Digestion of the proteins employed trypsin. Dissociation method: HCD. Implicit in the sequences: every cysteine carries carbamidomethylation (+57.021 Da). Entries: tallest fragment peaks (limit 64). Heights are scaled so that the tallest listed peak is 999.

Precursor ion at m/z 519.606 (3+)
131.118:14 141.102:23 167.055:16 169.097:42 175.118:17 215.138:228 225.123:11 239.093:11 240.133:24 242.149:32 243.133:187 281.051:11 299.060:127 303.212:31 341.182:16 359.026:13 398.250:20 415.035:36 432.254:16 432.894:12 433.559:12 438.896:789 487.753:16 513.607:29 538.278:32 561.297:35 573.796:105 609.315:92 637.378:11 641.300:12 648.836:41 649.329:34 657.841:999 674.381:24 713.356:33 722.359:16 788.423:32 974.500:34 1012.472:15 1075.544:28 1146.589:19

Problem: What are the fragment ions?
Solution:
175.118,y(1) +R
303.212,y(2) +K
432.254,y(3) +E
561.297,y(4) +E
674.381,y(5) +L
788.423,y(6) +N
974.500,y(7) +W
487.753,y(7)++
1075.544,y(8) +T
538.278,y(8)++
1146.589,y(9) +A
573.796,y(9)++
609.315,y(10)++ +A
657.841,y(11)++ +P
438.896,y(11)+++
722.359,y(12)++ +Q(+0.98)
243.133,b(2) +LQ(+0.98)
648.836,y(11)-H2O++
649.329,y(11)-NH3++
713.356,y(12)-H2O++
225.123,b(2)-H2O
215.138,a(2)
513.607,p-H2O+++
141.102,int. PA-CO
169.097,int. PA
240.133,int. PAA
341.182,int. PAAT
641.300,int. PAATWN

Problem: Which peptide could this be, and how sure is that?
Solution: LQ(+0.98)PAATWNLEEKR [0.99]